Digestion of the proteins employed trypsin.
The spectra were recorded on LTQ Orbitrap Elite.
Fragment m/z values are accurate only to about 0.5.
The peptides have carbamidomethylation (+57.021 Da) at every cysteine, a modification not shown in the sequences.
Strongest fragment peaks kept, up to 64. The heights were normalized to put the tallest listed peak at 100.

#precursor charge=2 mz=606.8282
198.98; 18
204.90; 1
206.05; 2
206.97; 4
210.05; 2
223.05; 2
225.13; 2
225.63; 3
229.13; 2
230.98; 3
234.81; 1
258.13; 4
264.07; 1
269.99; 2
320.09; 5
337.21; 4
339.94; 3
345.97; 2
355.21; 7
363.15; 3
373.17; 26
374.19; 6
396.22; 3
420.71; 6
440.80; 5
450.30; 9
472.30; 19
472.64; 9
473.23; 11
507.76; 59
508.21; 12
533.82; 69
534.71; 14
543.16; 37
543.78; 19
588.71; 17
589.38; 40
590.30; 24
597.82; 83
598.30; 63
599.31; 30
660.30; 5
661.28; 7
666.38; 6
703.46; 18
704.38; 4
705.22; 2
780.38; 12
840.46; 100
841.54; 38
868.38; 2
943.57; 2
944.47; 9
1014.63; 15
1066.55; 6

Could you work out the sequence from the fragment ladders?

Converting the precursor at m/z 606.8282 (2+) to neutral mass gives 1211.642 Da.

Here is the y series, read from the C-terminus and starting from water plus a proton (19.018):
y 373.17: +354.15 = a gap, not read here
y 666.38: +293.21 = possibly H + R
y 780.38: +114.00 = N
y 1014.63: +234.25 = possibly A + Y, or F + S, or H + P, or M(+15.99) + S
Gap between the last y ion and the whole peptide (MH+): 198.02 = possibly P + T, or V + V

b fragments, read from the N-terminus, starting with one proton (1.007):
b2 198.98: +197.97 = possibly P + T, or V + V
b 703.46: +504.48 = a gap, not read here
b 840.46: +137.00 = H
b 1066.55: +226.09 = possibly E + P, or L/I + L/I
From the final b ion to the whole peptide (MH+ minus water): 128.09 = K/Q

Joining the ladders at b 703.46 and y 666.38: 156.18 = R

That gives [197.97 Da][234.25 Da]NRH[226.09 Da](K/Q); these steps do not settle the rest.

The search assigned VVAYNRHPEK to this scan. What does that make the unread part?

197.97: VV, 198.137 by calculation
234.25: AY, 234.100 by calculation
226.09: PE, 226.095 by calculation
Peptide mass: 1211.641 Da (calculated).

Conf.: confident, 99%
Peak assignments:
840.46	b7
597.82	p-18^2
533.82	b9^2
507.76	y8^2
841.54	b7+i
373.17	y3
472.30	y7^2
198.98	b2
703.46	b6
1014.63	y8
780.38	y6
355.21	y3-18
1066.55	b9
666.38	y5
374.19	y3+i
258.13	y2-18
704.38	b6+i